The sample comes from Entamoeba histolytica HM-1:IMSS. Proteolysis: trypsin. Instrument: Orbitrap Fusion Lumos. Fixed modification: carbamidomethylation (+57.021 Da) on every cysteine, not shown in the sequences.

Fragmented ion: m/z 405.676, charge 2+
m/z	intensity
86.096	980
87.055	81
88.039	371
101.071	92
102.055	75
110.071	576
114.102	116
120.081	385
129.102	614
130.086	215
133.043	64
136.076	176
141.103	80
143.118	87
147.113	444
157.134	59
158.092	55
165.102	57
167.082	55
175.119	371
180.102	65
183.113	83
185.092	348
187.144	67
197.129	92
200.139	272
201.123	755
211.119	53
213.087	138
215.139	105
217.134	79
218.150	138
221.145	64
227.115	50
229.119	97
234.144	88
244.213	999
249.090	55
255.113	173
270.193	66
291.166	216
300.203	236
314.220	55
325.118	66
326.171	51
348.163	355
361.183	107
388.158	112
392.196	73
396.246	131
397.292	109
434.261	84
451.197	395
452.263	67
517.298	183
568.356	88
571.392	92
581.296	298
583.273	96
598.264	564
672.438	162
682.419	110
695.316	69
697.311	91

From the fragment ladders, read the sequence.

The 2+ precursor ion, m/z 405.676, has neutral mass 809.337 Da.

y-ion series, C-terminus onward, starting at 19.018 (water plus a proton):
y1 147.113: +128.095 = K
y2 234.144: +87.031 = S
y3 291.166: +57.022 = G
y4 451.197: +160.031 = C(+57.02)
y5 598.264: +147.067 = F
y6 695.316: +97.052 = P
Intact peptide (MH+) less the final y ion: 115.03 = D

The assignment is DPFCGSK, and calculation gives its mass as 809.338 Da.

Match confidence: 99%
Peak identities: 147.11 y1, 234.14 y2, 291.17 y3, 451.20 y4, 598.26 y5, 695.32 y6, 348.16 y6++, 213.09 b2, 129.10 y1-H2O, 130.09 y1-NH3, 88.04 a1, 185.09 a2, 120.08 imm(F), 133.04 imm(C(cam))